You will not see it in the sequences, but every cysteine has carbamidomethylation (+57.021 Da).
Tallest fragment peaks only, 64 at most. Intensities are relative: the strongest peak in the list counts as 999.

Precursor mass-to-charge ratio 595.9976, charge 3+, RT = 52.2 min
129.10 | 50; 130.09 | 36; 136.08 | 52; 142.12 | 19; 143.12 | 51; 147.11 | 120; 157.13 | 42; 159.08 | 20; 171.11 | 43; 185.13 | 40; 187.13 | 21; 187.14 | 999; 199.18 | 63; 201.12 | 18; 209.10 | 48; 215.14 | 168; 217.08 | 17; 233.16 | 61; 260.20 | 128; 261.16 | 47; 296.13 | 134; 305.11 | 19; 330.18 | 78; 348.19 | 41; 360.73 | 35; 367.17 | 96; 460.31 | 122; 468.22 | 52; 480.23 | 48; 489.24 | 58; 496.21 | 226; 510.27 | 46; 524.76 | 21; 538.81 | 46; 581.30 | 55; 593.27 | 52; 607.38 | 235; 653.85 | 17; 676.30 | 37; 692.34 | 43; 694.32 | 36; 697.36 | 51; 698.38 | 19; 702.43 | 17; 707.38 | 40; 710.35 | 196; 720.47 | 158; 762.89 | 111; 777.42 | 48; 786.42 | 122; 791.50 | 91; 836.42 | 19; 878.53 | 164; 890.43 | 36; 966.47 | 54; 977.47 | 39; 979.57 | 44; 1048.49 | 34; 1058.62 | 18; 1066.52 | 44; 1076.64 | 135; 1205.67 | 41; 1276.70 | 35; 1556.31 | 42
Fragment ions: [(147.11, "y1"), (260.20, "y2"), (187.14, "y3 2+"), (460.31, "y4"), (607.38, "y5"), (720.47, "y6"), (360.73, "y6 2+"), (791.50, "y7"), (878.53, "y8"), (979.57, "y9"), (1076.64, "y10"), (538.81, "y10 2+"), (1205.67, "y11"), (1276.70, "y12"), (707.38, "y13 2+"), (786.42, "y15 2+"), (215.14, "b2"), (510.27, "b5"), (581.30, "b6"), (710.35, "b7"), (1066.52, "b11"), (129.10, "y1-H2O"), (130.09, "y1-NH3"), (1058.62, "y10-H2O"), (698.38, "y13-H2O 2+"), (777.42, "y15-H2O 2+"), (692.34, "b7-H2O"), (890.43, "b9-H2O"), (977.47, "b10-H2O"), (489.24, "b10-H2O 2+"), (524.76, "b11-H2O 2+"), (157.13, "internal AL-CO"), (159.08, "internal TG"), (185.13, "internal AL"), (201.12, "internal SI"), (209.10, "internal HA"), (233.16, "internal LF-CO"), (261.16, "internal LF"), (296.13, "internal TGH"), (330.18, "internal LFS-H2O"), (348.19, "internal LFS"), (367.17, "internal TGHA")]
Ranking:
1) TITGHAEPTSALFSIIK | 99%
Calculated monoisotopic mass: 1784.9672 Da; Matched intensity: 79%; Backbone bonds with an ion: 14 of 16; Species: Psylliodes chrysocephalus; Neutral mass: 1784.971 Da

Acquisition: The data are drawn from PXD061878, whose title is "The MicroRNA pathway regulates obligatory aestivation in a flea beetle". Organism of origin: Psylliodes chrysocephalus. Proteins were digested with trypsin. Which instrument and fragmentation? Q Exactive and HCD.